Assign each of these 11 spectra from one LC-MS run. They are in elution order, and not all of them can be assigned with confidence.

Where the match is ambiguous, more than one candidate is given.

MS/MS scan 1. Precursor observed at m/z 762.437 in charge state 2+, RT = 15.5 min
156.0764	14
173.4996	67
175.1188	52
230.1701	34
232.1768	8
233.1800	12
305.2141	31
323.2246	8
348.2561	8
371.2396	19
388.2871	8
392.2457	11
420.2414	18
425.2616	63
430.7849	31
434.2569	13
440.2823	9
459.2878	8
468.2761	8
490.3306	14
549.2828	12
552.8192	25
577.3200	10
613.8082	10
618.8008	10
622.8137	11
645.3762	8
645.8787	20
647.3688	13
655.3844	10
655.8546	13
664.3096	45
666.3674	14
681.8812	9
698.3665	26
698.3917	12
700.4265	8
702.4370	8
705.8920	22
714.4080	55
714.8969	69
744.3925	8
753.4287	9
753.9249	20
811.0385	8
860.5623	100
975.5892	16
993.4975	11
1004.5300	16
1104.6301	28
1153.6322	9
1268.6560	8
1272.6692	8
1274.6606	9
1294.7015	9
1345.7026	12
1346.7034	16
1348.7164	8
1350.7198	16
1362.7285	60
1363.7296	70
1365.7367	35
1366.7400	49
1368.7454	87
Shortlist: {"(+304.21)-DEDGK(+304.21)PVR": "good"}
Order taken from the database: G4-K5, P6-V7
Ions assigned: 175.1188 is y1; 305.2141 is tag ion; 371.2396 is y3; 392.2457 is a1; 420.2414 is b1; 430.7849 is y5²⁺; 549.2828 is b2; 552.8192 is y7²⁺; 577.3200 is b5²⁺; 664.3096 is b3; 753.4287 is parent-H2O²⁺; 753.9249 is parent-NH3²⁺; 860.5623 is y5; 975.5892 is y6; 1104.6301 is y7; 1153.6322 is b5

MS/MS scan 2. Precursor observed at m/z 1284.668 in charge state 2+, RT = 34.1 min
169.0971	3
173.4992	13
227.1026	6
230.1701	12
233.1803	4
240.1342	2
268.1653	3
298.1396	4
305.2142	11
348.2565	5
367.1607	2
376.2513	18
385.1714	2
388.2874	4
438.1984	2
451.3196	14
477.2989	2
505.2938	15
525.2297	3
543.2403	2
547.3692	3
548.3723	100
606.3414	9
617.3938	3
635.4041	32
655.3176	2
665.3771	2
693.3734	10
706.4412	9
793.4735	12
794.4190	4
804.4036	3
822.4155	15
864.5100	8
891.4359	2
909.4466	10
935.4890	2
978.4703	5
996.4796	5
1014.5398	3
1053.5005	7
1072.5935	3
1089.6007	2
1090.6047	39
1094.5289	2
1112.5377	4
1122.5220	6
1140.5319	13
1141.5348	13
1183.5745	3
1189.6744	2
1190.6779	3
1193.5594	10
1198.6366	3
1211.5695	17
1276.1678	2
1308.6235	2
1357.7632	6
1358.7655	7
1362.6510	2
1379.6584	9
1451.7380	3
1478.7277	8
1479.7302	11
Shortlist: {"(+304.21)-AETSESSGSAPAVPEASASPK(+304.21)": "firm"}
Order taken from the database: P14-E15
Ions assigned: 169.0971 is AP internal; 227.1026 is PE internal; 240.1342 is APA internal; 268.1653 is PAV internal; 298.1396 is PEA internal; 305.2142 is tag ion; 348.2565 is a1; 376.2513 is b1; 385.1714 is PEAS internal; 451.3196 is y1; 477.2989 is a2; 505.2938 is b2; 543.2403 is PEASAS internal; 548.3723 is y2; 606.3414 is b3; 617.3938 is y3-H2O; 635.4041 is y3; 665.3771 is a4; 693.3734 is b4; 706.4412 is y4; 793.4735 is y5; 794.4190 is a5; 804.4036 is b5-H2O; 822.4155 is b5; 864.5100 is y6; 891.4359 is b6-H2O; 909.4466 is b6; 978.4703 is b7-H2O; 996.4796 is b7; 1053.5005 is b8; 1072.5935 is y8-H2O; 1090.6047 is y8; 1112.5377 is a9; 1122.5220 is b9-H2O; 1140.5319 is b9; 1141.5348 is b9 iso1; 1183.5745 is a10; 1189.6744 is y9; 1193.5594 is b10-H2O; 1211.5695 is b10; 1308.6235 is b11; 1357.7632 is y11; 1358.7655 is y11 iso1; 1379.6584 is b12; 1478.7277 is b13; 1479.7302 is b13 iso1

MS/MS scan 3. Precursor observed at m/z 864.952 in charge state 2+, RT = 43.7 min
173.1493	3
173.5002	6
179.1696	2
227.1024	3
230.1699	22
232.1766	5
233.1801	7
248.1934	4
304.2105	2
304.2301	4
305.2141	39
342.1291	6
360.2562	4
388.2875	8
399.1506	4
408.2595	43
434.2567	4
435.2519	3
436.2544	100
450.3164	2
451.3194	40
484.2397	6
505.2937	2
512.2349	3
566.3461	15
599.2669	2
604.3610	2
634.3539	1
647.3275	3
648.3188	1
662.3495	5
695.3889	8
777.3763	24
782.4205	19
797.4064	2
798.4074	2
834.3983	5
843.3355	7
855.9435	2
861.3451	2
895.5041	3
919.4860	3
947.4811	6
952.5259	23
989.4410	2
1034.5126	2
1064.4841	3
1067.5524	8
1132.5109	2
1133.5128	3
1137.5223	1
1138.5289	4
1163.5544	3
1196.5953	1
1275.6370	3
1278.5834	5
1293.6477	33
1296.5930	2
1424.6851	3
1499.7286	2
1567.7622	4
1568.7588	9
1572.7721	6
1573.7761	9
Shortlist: {"(+304.21)-MPEDGLSEDK(+304.21)": "firm"}
Order taken from the database: none
Ions assigned: 227.1024 is PE internal; 305.2141 is tag ion; 342.1291 is PED internal; 399.1506 is PEDG internal; 408.2595 is a1; 436.2544 is b1; 451.3194 is y1; 512.2349 is PEDGL internal; 566.3461 is y2; 599.2669 is PEDGLS internal; 634.3539 is a3; 647.3275 is y9²⁺; 662.3495 is b3; 695.3889 is y3; 777.3763 is b4; 782.4205 is y4; 834.3983 is b5; 855.9435 is parent-H2O²⁺; 895.5041 is y5; 919.4860 is a6; 947.4811 is b6; 952.5259 is y6; 1034.5126 is b7; 1067.5524 is y7; 1163.5544 is b8; 1196.5953 is y8; 1275.6370 is y9-H2O; 1278.5834 is b9; 1293.6477 is y9

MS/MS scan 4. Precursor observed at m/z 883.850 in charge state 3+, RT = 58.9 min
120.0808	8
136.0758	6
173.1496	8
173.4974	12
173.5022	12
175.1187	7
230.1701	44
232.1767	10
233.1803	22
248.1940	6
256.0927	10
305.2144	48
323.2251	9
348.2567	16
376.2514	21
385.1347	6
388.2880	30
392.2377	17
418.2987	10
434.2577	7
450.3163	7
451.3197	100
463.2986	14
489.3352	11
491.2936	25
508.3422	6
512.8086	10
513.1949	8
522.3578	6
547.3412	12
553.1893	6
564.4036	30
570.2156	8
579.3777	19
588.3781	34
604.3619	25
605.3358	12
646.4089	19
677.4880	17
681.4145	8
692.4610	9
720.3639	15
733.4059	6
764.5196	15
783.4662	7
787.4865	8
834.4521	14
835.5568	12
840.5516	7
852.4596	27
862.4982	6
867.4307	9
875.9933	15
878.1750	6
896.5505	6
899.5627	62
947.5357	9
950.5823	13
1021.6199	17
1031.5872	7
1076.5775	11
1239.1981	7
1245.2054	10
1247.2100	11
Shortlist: {"(+304.21)-ALDETLENQK(+304.21)PTLHK(+304.21)": "firm"}
Order taken from the database: N8-K10, P11-L13
Ions assigned: 305.2144 is tag ion; 348.2567 is a1; 376.2514 is b1; 451.3197 is y1; 489.3352 is b2; 588.3781 is y2; 604.3619 is b3; 733.4059 is b4; 787.4865 is y8²⁺; 834.4521 is b5; 875.9933 is b10²⁺; 878.1750 is parent-NH3³⁺; 899.5627 is y5; 947.5357 is b6; 1031.5872 is b13²⁺; 1076.5775 is b7

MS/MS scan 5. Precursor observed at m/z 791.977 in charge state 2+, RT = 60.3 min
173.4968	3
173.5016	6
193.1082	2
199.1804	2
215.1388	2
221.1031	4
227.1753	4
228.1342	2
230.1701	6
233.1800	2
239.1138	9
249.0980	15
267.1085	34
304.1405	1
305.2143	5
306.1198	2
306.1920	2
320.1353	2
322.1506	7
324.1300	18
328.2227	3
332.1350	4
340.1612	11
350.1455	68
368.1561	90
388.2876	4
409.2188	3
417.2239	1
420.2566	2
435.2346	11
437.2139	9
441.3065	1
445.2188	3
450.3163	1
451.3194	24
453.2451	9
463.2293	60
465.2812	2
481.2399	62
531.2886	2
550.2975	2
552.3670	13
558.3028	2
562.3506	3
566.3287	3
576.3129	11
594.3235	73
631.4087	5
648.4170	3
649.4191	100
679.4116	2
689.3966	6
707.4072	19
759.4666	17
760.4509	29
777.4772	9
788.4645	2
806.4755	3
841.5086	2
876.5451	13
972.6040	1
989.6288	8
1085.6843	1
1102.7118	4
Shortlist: {"(+42.01)-SHTILLVQPTK(+304.21)": "firm"}
Order taken from the database: S1-H2
Ions assigned: 199.1804 is IL-CO internal; 215.1388 is TI internal; 227.1753 is IL internal; 228.1342 is VQ internal; 239.1138 is a2; 249.0980 is b2-H2O; 267.1085 is b2; 305.2143 is tag ion; 328.2227 is TIL internal; 340.1612 is a3; 350.1455 is b3-H2O; 368.1561 is b3; 441.3065 is TILL internal; 451.3194 is y1; 453.2451 is a4; 463.2293 is b4-H2O; 465.2812 is HTIL internal; 481.2399 is b4; 552.3670 is y2; 558.3028 is b10-NH3²⁺; 566.3287 is a5; 576.3129 is b5-H2O; 594.3235 is b5; 631.4087 is y3-H2O; 649.4191 is y3; 679.4116 is a6; 689.3966 is b6-H2O; 707.4072 is b6; 759.4666 is y4-H2O; 760.4509 is y4-NH3; 777.4772 is y4; 788.4645 is b7-H2O; 806.4755 is b7; 876.5451 is y5; 972.6040 is y6-NH3; 989.6288 is y6; 1085.6843 is y7-NH3; 1102.7118 is y7

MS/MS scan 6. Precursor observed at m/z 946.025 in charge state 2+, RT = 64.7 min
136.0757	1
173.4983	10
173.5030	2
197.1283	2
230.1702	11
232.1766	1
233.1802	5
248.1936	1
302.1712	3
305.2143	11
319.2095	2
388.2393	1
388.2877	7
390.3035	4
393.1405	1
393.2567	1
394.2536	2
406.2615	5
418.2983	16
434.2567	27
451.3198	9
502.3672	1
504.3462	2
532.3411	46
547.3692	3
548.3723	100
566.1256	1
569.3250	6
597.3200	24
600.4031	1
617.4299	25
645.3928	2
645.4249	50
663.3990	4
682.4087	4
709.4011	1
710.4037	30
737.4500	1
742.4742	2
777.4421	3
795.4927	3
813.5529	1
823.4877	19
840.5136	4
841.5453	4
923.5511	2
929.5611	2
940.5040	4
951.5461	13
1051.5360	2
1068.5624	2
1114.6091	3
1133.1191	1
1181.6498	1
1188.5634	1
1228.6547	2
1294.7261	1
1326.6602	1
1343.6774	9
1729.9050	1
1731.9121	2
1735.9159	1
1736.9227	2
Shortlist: {"(+304.21)-EYLLQYNDPK(+304.21)": "firm"}
Order taken from the database: none
Ions assigned: 136.0757 is immonium Y; 305.2143 is tag ion; 393.1405 is YND internal; 406.2615 is a1; 434.2567 is b1; 451.3198 is y1; 548.3723 is y2; 569.3250 is a2; 597.3200 is b2; 645.3928 is y3-H2O; 663.3990 is y3; 682.4087 is a3; 710.4037 is b3; 777.4421 is y4; 795.4927 is a4; 823.4877 is b4; 923.5511 is a5; 940.5040 is y5; 951.5461 is b5; 1051.5360 is y6-NH3; 1068.5624 is y6; 1114.6091 is b6; 1181.6498 is y7; 1228.6547 is b7; 1294.7261 is y8; 1326.6602 is b8-NH3; 1343.6774 is b8

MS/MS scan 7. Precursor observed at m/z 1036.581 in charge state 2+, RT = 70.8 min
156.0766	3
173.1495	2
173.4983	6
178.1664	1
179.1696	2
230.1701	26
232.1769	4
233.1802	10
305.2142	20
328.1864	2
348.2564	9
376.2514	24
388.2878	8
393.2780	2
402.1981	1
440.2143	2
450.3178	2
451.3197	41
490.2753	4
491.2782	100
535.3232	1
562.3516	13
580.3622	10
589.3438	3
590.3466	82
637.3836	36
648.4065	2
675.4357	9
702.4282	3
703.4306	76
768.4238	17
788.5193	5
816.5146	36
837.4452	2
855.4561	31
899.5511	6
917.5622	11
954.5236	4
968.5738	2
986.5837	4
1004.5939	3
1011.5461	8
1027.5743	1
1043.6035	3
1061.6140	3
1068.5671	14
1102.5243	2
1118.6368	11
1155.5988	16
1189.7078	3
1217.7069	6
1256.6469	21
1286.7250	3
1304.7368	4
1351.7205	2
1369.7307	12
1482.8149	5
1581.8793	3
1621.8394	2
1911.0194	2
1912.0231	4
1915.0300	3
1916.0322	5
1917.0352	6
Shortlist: {"(+304.21)-ADVIITSGGVSMGEK(+304.21)": "firm"}
Order taken from the database: none
Ions assigned: 305.2142 is tag ion; 328.1864 is DVI internal; 348.2564 is a1; 376.2514 is b1; 451.3197 is y1; 491.2782 is b2; 562.3516 is a3; 580.3622 is y2; 590.3466 is b3; 637.3836 is y3; 675.4357 is a4; 703.4306 is b4; 768.4238 is y4; 788.5193 is a5; 816.5146 is b5; 837.4452 is y5-H2O; 855.4561 is y5; 899.5511 is b6-H2O; 917.5622 is b6; 954.5236 is y6; 986.5837 is b7-H2O; 1004.5939 is b7; 1011.5461 is y7; 1027.5743 is parent-H2O²⁺; 1043.6035 is b8-H2O; 1061.6140 is b8; 1068.5671 is y8; 1118.6368 is b9; 1155.5988 is y9; 1189.7078 is a10; 1217.7069 is b10; 1256.6469 is y10; 1286.7250 is b11-H2O; 1304.7368 is b11; 1351.7205 is y11-H2O; 1369.7307 is y11; 1482.8149 is y12; 1581.8793 is y13; 1621.8394 is b14

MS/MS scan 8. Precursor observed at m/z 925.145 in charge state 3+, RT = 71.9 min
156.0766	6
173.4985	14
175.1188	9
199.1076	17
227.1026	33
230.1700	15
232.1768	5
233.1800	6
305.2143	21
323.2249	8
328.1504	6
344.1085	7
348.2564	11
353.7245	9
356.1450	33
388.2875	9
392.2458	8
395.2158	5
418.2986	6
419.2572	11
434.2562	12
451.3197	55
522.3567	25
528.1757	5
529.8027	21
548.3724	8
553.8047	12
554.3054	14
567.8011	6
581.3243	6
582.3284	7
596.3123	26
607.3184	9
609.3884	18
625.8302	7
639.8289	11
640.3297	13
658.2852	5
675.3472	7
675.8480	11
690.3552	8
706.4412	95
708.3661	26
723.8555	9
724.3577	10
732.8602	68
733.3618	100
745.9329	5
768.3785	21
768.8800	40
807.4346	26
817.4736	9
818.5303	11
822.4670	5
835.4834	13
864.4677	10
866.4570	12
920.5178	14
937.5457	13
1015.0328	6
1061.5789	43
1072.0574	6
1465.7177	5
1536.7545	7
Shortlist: {"(+304.21)-NGMTVLM(+15.99)MGSADALPEEPSAK(+304.21)": "tentative", "(+304.21)-NGMTVLMM(+15.99)GSADALPEEPSAK(+304.21)": "speculative"}
Ions assigned (top candidate): 305.2143 is tag ion; 353.7245 is y4²⁺; 356.1450 is PEE internal; 419.2572 is b1; 451.3197 is y1; 522.3567 is y2; 607.3184 is b3; 609.3884 is y3; 690.3552 is b4-H2O; 706.4412 is y4; 708.3661 is b4; 807.4346 is b5; 817.4736 is y5-H2O; 835.4834 is y5; 920.5178 is b6; 1061.5789 is y7

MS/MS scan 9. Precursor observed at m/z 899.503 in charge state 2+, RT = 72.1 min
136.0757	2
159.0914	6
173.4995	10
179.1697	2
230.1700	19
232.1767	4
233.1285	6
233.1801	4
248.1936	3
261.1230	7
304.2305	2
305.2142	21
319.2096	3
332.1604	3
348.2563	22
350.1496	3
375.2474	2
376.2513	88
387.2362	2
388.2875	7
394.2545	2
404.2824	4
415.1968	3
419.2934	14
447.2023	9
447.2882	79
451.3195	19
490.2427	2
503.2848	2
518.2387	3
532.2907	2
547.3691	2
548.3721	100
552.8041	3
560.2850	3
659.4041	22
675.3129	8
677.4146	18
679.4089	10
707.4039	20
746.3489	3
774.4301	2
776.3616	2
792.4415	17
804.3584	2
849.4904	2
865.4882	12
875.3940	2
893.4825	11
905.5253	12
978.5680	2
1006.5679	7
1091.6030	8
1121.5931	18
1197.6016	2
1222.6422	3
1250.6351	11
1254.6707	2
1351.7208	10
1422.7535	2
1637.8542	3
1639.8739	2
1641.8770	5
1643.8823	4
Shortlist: {"(+304.21)-AAPYWLDEPK(+304.21)": "firm"}
Order taken from the database: none
Ions assigned: 136.0757 is immonium Y; 159.0914 is immonium W; 233.1285 is PY-CO internal; 261.1230 is PY internal; 305.2142 is tag ion; 332.1604 is APY internal; 348.2563 is a1; 350.1496 is YW internal; 376.2513 is b1; 415.1968 is WLD internal; 419.2934 is a2; 447.2023 is PYW internal; 447.2882 is b2; 451.3195 is y1; 518.2387 is APYW internal; 548.3721 is y2; 560.2850 is PYWL internal; 659.4041 is y3-H2O; 675.3129 is PYWLD internal; 677.4146 is y3; 679.4089 is a4; 707.4039 is b4; 774.4301 is y4-H2O; 792.4415 is y4; 804.3584 is PYWLDE internal; 865.4882 is a5; 893.4825 is b5; 905.5253 is y5; 978.5680 is a6; 1006.5679 is b6; 1091.6030 is y6; 1121.5931 is b7; 1222.6422 is a8; 1250.6351 is b8; 1254.6707 is y7; 1351.7208 is y8; 1422.7535 is y9

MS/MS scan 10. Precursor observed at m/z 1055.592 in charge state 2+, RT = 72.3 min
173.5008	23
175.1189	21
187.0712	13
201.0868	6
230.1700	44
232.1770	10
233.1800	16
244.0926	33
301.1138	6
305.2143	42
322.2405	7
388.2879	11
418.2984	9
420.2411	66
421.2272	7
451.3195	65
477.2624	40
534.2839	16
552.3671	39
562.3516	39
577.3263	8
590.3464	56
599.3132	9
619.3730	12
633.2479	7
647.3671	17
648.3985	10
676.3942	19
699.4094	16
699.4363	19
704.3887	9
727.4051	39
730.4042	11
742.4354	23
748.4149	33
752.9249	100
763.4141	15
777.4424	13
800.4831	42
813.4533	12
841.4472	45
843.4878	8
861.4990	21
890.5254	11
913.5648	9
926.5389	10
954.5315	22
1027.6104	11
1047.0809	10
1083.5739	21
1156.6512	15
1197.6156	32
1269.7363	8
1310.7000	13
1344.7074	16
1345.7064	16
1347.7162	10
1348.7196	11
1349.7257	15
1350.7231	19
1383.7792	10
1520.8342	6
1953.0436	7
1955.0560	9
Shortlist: {"(+304.21)-DGIHNLENITFTK(+304.21)": "firm"}
Order taken from the database: none
Ions assigned: 244.0926 is EN internal; 305.2143 is tag ion; 420.2411 is b1; 451.3195 is y1; 477.2624 is b2; 552.3671 is y2; 562.3516 is a3; 590.3464 is b3; 599.3132 is b8²⁺; 699.4094 is a4; 699.4363 is y3; 727.4051 is b4; 800.4831 is y4; 813.4533 is a5; 841.4472 is b5; 913.5648 is y5; 926.5389 is a6; 954.5315 is b6; 1027.6104 is y6; 1047.0809 is parent-NH3²⁺; 1083.5739 is b7; 1156.6512 is y7; 1197.6156 is b8; 1269.7363 is y8; 1310.7000 is b9; 1383.7792 is y9; 1520.8342 is y10

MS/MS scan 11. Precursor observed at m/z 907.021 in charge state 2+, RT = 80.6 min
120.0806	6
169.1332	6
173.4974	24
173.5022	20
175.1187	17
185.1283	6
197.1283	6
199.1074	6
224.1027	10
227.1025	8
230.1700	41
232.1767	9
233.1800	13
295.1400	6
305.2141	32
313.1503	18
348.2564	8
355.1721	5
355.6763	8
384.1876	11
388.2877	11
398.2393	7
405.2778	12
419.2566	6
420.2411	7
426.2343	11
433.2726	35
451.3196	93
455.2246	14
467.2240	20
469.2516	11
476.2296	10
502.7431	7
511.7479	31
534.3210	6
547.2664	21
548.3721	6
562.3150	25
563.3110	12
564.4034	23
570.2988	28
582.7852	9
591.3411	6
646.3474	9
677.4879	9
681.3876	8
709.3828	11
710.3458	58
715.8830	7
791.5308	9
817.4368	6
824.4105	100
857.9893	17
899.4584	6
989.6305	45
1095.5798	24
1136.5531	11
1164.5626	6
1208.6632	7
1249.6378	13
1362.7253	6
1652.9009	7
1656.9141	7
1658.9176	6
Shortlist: {"(+304.21)-QEFDPTNLIK(+304.21)": "firm"}
Order taken from the database: P5-T6
Ions assigned: 120.0806 is immonium F; 295.1400 is PTN-H2O internal; 305.2141 is tag ion; 313.1503 is PTN internal; 405.2778 is a1; 426.2343 is PTNL internal; 433.2726 is b1; 451.3196 is y1; 534.3210 is a2; 562.3150 is b2; 564.4034 is y2; 677.4879 is y3; 681.3876 is a3; 709.3828 is b3; 791.5308 is y4; 824.4105 is b4; 989.6305 is y6; 1136.5531 is b7; 1249.6378 is b8; 1362.7253 is b9

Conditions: Sampled organism(s): Rattus norvegicus. For digestion, trypsin was used. The instrument was Orbitrap Fusion, and the fragmentation method was HCD.